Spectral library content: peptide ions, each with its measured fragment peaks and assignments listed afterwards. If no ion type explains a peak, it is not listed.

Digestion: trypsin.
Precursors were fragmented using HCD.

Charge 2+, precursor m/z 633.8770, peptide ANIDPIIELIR
[102.055 7] (Imm-E)
[158.093 6] (a2)
[169.061 13] (b2-NH3)
[175.119 17] (y1)
[183.150 12] (int PI-CO)
[186.088 45] (b2)
[199.181 3] (int II-CO)
[200.140 6] (int NI-CO)
[201.124 6] (int ID-CO)
[211.144 7] (int PI)
[215.139 6] (int IE-CO)
[227.176 3] (int II)
[228.135 4] (int NI)
[229.118 5] (int ID)
[243.134 3] (int IE)
[271.177 3] (a3)
[282.145 3] (b3-NH3)
[299.171 4] (b3)
[326.170 2] (int IDP)
[343.163 3] (int NID)
[397.172 3] (b4-NH3)
[401.287 5] (y3)
[427.279 9] (y7(2+))
[453.272 4] (int PIIE)
[530.330 7] (y4)
[566.356 3] (int PIIEL)
[643.415 16] (y5)
[756.497 8] (y6)
[853.551 100] (y7)
[968.579 30] (y8)
[1081.663 9] (y9)
Chance of being right: 99%

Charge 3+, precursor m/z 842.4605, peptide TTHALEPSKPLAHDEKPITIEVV
[110.071 100] (Imm-H)
[118.086 17] (y1)
[217.155 31] (y2)
[294.181 12] (int PIT-H2O)
[312.193 12] (int PIT)
[313.187 25] (int PSK)
[322.151 21] (b3-H2O)
[340.162 57] (b3)
[344.182 12] (int TIE)
[383.204 10] (a4)
[411.199 67] (b4)
[451.231 21] (int HALE)
[524.283 37] (b5)
[554.318 8] (int PITIE)
[625.331 9] (a6)
[635.314 10] (b6-H2O)
[653.326 74] (b6)
[814.406 11] (b15(2+))
[937.021 8] (y17(2+))
[965.506 9] (b9)
[983.520 17] (b18(2+))
[1025.045 9] (b19-H2O(2+))
[1034.047 9] (b19(2+))
Chance of being right: 99%

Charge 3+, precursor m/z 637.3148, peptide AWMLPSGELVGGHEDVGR
[102.055 10] (Imm-E)
[104.053 16] (Imm-M)
[110.071 57] (Imm-H)
[129.102 13] (int VG-CO)
[157.097 9] (int VG)
[159.092 13] (Imm-W)
[175.119 12] (y1)
[185.093 9] (int PS)
[185.165 42] (int LV-CO)
[213.160 24] (int LV)
[214.119 6] (int VGG)
[230.129 25] (a2)
[232.141 6] (y2)
[258.124 100] (b2)
[274.104 6] (int SGE)
[300.155 6] (int GEL)
[331.209 20] (y3)
[371.156 21] (b3-H2O)
[387.188 6] (int SGEL)
[389.164 18] (b3)
[463.228 6] (y9(2+))
[484.241 18] (b4-H2O)
[519.770 5] (y10(2+))
[575.279 8] (y5)
[583.309 6] (int PSGELV)
[612.800 7] (y12(2+))
[656.319 12] (y13(2+))
[704.844 47] (y14(2+))
[712.334 6] (y6)
[761.389 6] (y15(2+))
[769.359 13] (y7)
[826.381 74] (y8)
[925.448 37] (y9)
[1038.535 16] (y10)
[1224.597 12] (y12)
[1311.629 15] (y13)
[1408.684 8] (y14)
Chance of being right: 99%

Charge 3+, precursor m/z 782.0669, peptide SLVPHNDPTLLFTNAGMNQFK
[101.071 8] (Imm-Q)
[104.053 11] (Imm-M)
[110.071 37] (Imm-H)
[120.081 100] (Imm-F)
[129.102 23] (y1-H2O)
[130.086 12] (y1-NH3)
[147.113 21] (y1)
[173.129 40] (a2)
[201.123 40] (b2)
[216.098 12] (int TN)
[221.128 6] (int FT-CO)
[235.120 16] (int PH)
[243.109 10] (int NQ)
[249.123 8] (int FT)
[294.182 16] (y2)
[349.162 7] (int PHN)
[374.150 6] (int MNQ)
[405.211 8] (y3-NH3)
[422.240 7] (y3)
[464.189 36] (int PHND)
[472.235 11] (b9-H2O(2+))
[528.780 8] (b10-H2O(2+))
[536.283 21] (y4)
[537.784 8] (b10(2+))
[662.289 10] (int PHNDPT)
[667.324 10] (y5)
[724.345 44] (y6)
[763.376 15] (b7)
[795.380 33] (y7)
[892.401 10] (y8-NH3)
[909.426 35] (y8)
[943.465 29] (b9-H2O)
[961.473 24] (b9)
[993.448 14] (y9-NH3)
[1010.473 38] (y9)
[1056.546 11] (b10-H2O)
[1074.558 39] (b10)
[1139.530 6] (y10-H2O)
[1140.520 11] (y10-NH3)
[1157.541 26] (y10)
[1187.646 26] (b11)
[1270.634 8] (y11)
Chance of being right: 99%